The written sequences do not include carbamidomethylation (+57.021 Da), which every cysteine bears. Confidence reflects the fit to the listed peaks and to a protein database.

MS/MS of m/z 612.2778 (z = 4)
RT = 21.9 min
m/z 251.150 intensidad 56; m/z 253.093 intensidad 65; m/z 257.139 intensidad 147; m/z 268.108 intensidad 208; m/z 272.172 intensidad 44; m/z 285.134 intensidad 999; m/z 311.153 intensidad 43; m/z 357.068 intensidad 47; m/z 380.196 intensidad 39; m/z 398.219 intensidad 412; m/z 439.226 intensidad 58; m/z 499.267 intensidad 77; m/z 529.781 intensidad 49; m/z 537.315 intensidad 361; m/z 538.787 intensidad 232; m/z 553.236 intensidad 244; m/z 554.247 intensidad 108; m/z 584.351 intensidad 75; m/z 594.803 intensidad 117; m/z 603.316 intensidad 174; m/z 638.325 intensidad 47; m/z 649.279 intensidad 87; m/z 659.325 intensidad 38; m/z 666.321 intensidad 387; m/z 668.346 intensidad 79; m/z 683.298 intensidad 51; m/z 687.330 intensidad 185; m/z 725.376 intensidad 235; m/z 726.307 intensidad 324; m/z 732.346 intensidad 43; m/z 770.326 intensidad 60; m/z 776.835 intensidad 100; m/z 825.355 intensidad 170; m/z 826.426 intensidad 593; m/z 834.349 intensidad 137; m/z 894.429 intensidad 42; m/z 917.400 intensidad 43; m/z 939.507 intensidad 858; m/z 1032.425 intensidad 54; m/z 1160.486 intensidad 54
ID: DHSVNLLDTPGHQDFSEDTYR
ID confidence: confident, 99%
Alternatives: none close
Modified residues: none; Theoretical neutral mass: 2445.0833 Da; Bonds covered: 14 of 20; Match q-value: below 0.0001; Protein: Peptide chain release factor 3 (prfC, A0AAE6G4P0); Location: 80-100; Neutral mass: 2445.082 Da; Order not shown by the fragments: D1-H2, S3-N5, P10-G11, T19-R21
Fragment matches: 666.321 [b6]; 726.307 [y12++]; 553.236 [b5]; 825.355 [y14-H2O++]; 834.349 [y14++]; 554.247 [y4]; 776.835 [y13++]; 649.279 [y10++]; 253.093 [b2]; 770.326 [y6]; 439.226 [y3]; 1032.425 [y8]; 1160.486 [y9]; 683.298 [y5]; 638.325 [a6]; 917.400 [y7]; 894.429 [b8]
Probable co-eluting peptide: FHLTGMPPAPR, charge 2, m/z 612.32; its peaks: 272.172 [y2]; 285.134 [b2]; 398.219 [b3]; 499.267 [b4]; 537.315 [y5]; 687.330 [b6]; 725.376 [y7]; 826.426 [y8]; 939.507 [y9]

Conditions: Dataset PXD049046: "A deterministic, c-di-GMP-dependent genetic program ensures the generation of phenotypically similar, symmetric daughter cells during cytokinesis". In terms of species, the sample is from Myxococcus xanthus. Cells with biotin 100 µM and cephalexin 35 µg/ml for 4 h; RIPA lysis, streptavidin bead enrichment, on-bead trypsin digest, C18 desalting; nanoLC C18 40 min gradient, Orbitrap Exploris 480, data-dependent acquisition. The enzyme used for digestion was trypsin. Instrument and fragmentation method: Orbitrap Exploris 480, HCD.